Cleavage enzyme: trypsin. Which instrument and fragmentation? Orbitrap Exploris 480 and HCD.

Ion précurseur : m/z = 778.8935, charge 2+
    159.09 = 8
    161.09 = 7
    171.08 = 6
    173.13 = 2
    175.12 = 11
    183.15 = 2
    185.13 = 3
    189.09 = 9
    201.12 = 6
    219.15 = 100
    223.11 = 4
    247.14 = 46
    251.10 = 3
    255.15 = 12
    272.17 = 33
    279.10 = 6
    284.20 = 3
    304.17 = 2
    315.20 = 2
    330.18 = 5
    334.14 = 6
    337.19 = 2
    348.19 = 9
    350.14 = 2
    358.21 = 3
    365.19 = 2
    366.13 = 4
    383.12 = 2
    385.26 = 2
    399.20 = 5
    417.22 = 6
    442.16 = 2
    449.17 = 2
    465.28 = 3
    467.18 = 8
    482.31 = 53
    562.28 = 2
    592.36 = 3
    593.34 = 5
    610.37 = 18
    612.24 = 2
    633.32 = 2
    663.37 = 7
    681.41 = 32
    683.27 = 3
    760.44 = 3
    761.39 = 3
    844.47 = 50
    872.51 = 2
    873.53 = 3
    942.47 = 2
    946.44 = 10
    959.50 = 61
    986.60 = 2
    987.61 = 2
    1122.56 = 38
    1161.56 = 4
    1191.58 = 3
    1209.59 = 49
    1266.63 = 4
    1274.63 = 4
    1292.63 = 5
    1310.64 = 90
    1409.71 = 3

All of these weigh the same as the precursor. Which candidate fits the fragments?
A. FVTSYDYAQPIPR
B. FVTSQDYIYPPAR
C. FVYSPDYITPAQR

FVTSYDYAQPIPR (A).

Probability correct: 99%
Explained peaks:
- a2, 219.15
- y11, 1310.64
- y8, 959.50
- y4, 482.31
- y7, 844.47
- y10, 1209.59
- b2, 247.14
- y9, 1122.56
- y2, 272.17
- y6, 681.41
- y5, 610.37
- y2-NH3, 255.15
- y1, 175.12
- b3, 348.19
- int. TS, 189.09
- int. TSYD, 467.18
- int. TS-CO, 161.09
- b4-H2O, 417.22
- int. VT, 201.12
- int. TS-H2O, 171.08
- int. YD, 279.10
- b3-H2O, 330.18
- y5-NH3, 593.34
- y11-H2O, 1292.63
- int. SYD, 366.13
- int. SY-CO, 223.11
- int. SY, 251.10
- y12, 1409.71
- y4-NH3, 465.28
- y10-H2O, 1191.58
- int. VT-CO, 173.13
- y3, 385.26
- int. YDY, 442.16
- int. DYA, 350.14
- y8-NH3, 942.47